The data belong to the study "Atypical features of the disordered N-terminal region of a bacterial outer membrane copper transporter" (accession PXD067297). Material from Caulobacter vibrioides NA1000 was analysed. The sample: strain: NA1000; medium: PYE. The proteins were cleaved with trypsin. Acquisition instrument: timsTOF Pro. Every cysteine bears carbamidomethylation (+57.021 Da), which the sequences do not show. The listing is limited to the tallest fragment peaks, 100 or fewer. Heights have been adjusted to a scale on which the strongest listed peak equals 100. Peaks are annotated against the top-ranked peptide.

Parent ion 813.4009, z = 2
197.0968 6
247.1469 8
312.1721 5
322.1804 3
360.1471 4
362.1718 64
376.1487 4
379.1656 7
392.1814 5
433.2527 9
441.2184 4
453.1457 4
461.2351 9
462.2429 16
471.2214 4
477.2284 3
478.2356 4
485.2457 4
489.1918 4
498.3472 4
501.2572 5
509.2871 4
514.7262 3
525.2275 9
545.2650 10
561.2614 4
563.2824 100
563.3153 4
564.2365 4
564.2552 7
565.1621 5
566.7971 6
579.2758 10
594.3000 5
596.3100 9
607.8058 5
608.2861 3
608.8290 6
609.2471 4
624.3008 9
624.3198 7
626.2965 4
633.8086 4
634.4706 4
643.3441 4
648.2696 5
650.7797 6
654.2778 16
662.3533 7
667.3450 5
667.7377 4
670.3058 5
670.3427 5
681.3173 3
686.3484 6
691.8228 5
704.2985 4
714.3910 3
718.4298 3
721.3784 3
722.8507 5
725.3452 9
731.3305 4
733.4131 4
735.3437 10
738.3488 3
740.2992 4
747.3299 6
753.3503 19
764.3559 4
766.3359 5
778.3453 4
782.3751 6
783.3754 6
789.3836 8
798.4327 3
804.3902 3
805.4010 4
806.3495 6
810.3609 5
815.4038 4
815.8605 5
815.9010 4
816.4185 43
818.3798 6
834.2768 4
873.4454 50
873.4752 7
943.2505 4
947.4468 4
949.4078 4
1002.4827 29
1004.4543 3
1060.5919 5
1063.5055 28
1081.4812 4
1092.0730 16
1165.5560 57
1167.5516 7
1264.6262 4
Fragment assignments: y5 563.2824 | y6 +V 662.3533 | y8 +PG 816.4185 | y9 +G 873.4454 | y10 +E 1002.4827 | y11 +Y 1165.5560 | y12 +V 1264.6262 | b2 +VF 247.1469 | b3 +D 362.1718 | b4 +V 461.2351 | b5 +Y 624.3008 | b6 +E 753.3503 | b7 +G 810.3609 | b10 +PGV 1063.5055 | y5-18 545.2650 | y13-18^2+ 681.3173 | b6-18 735.3437 | a5 596.3100 | a6 725.3452 | a7 782.3751 | precursor-18^2+ 804.3902 | internal VYE 392.1814
Top hit: VFDVYEGPGVPDGFK
Posterior probability: 99%
Modifications: none
Molecular formula: C77H108N16O23
Precursor error: +6.1 ppm
Share of listed intensity explained: 55%
Source protein: Phenylalanine--tRNA ligase beta subunit (pheT, Q9A9E5)
Protein positions: 745-759
Species: Caulobacter vibrioides